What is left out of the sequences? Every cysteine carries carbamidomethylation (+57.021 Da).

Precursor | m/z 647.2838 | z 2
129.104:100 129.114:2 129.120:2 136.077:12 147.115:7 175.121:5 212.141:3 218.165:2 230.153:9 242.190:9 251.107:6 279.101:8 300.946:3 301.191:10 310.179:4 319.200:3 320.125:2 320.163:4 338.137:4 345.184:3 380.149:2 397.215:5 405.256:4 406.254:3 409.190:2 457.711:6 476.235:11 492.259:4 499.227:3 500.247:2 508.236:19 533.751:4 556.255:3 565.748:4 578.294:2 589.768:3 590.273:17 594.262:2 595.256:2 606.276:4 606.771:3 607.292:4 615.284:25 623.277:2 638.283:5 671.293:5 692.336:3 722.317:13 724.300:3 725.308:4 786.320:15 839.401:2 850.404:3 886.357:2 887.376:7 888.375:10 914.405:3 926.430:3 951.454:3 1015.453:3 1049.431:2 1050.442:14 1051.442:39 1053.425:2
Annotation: y1 +R at 175.12, y3 +SM(ox) at 409.19, y4 +F at 556.26, y5 +D at 671.29, y6 +D at 786.32, y7 +K at 914.41, y7^2 at 457.71, y8 +T at 1015.45, y9^2 +D at 565.75, b2 +YD at 279.10, b3 +T at 380.15, b4 +K at 508.24, b5 +D at 623.28, y4-CH4SO at 492.26, y5-CH4SO at 607.29, y6-CH4SO at 722.32, y8-H2O^2 at 499.23, y9-CH4SO^2 at 533.75, a2 at 251.11, precursor-CH4SO^2 at 615.28, precursor-H2O^2 at 638.28, imm. R at 129.11, imm. Y at 136.08
Top hit: YDTKDDFSM(ox)R, probability 99%
Monoisotopic mass: 1292.5343 Da; Precursor error: +14.5 ppm; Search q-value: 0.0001
Probably co-isolated: IKYYECDATK [z=2] - y1 at 147.12, b2 at 242.19, y3 at 319.20, b3 at 405.26, y5 at 594.26, y8 at 1049.43

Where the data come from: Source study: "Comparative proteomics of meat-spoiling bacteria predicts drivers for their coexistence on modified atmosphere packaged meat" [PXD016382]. Sample conditions: material: bacterial cells; medium: meat simulation medium; time: exponential growth phase. Digestion was done with trypsin. The instrument was Q Exactive HF-X, and the fragmentation method was HCD.